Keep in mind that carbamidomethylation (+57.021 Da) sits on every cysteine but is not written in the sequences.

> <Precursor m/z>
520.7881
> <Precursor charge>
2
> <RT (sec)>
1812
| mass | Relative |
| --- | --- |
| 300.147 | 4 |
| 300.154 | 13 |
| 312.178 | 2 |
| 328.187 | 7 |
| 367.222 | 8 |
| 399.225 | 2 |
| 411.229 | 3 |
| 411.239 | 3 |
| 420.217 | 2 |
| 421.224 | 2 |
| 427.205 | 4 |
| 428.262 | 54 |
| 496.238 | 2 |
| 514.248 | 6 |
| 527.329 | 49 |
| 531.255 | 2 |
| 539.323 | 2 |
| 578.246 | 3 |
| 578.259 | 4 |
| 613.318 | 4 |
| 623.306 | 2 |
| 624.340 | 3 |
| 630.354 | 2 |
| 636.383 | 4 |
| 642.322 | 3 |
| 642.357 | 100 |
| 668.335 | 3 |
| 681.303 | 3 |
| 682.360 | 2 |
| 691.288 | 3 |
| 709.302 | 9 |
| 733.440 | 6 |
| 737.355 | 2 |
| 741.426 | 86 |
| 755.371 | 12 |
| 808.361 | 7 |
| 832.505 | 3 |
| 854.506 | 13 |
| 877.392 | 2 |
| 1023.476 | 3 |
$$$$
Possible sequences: {"GEIVDVPVGR": "almost certain"}
Modifications: none
Chemical formula: C45H77N13O15
Mass error: -4.4 ppm
Cleavages seen: 5 of 9
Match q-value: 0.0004
From protein: ATP synthase subunit alpha (atpA, B8H5I2)
Protein positions: 93-102
Precursor neutral mass: 1039.562 Da
Cleavage: one end was not made by the enzyme
Stretches of unproven order: G1-E2, P7-R10
Fragment ions: 300.154 b3, 328.187 internal IVD, 399.225 b4, 411.239 y4-NH3, 428.262 y4, 496.238 b5-H2O, 514.248 b5, 527.329 y5, 613.318 b6, 624.340 y6-H2O, 642.357 y6, 741.426 y7, 854.506 y8

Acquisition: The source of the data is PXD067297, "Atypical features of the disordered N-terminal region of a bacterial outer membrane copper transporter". Sampled organism(s): Caulobacter vibrioides NA1000. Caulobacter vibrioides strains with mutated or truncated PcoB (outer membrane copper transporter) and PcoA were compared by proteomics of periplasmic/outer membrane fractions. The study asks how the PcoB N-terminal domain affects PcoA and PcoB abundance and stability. Sample details: strain: NA1000; medium: PYE. Protease: trypsin. The instrument in this experiment was timsTOF Pro.